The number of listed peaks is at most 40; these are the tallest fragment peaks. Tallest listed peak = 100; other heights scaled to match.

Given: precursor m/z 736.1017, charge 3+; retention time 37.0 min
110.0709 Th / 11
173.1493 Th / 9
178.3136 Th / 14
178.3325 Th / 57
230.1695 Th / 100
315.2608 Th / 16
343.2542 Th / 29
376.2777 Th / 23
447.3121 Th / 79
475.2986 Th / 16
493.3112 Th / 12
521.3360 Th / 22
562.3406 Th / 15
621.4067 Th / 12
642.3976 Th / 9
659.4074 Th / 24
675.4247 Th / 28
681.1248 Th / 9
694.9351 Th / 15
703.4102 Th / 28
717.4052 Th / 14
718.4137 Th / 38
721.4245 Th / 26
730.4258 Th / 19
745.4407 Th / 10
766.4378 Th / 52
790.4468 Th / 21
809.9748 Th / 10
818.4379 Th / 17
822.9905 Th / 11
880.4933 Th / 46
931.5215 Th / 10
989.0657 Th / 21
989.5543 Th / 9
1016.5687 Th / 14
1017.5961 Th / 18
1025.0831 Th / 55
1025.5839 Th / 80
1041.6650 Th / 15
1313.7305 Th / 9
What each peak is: [(376.2777, "y(1)"), (447.3121, "y(2)"), (562.3406, "y(3)"), (675.4247, "y(4)"), (790.4468, "y(5)"), (694.9351, "y(8)++"), (745.4407, "y(9)++"), (809.9748, "y(10)++"), (659.4074, "y(11)+++"), (717.4052, "b(4)"), (818.4379, "b(5)"), (931.5215, "b(6)"), (766.4378, "b(9)++"), (822.9905, "b(10)++"), (880.4933, "b(11)++"), (730.4258, "prec-NH3+++"), (230.1695, "whole tag")]
Peptide call: TEK[+229.1629]ETIQK[+229.1629]DLDAK[+229.1629], confident
Modifications: a TMT 6/10/11-plex tag on K3, a TMT 6/10/11-plex tag on K8 and a TMT 6/10/11-plex tag on K13 | Elemental formula: C88[13C]12H171N20[15N]3O31 | Precursor mass error: +0.3 ppm | Intensity explained: 48% | Bonds covered: 10 of 12 | Measured neutral mass: 2205.283 Da | Residues the ladder does not order: T1-E2, Q7-K8

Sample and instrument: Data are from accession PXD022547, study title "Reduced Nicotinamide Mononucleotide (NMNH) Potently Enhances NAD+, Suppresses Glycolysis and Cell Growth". Taxonomy: Homo sapiens. Conditions of this sample: material: cultured cells. The digestion used trypsin. How were the spectra acquired? On Orbitrap Fusion Lumos, using HCD.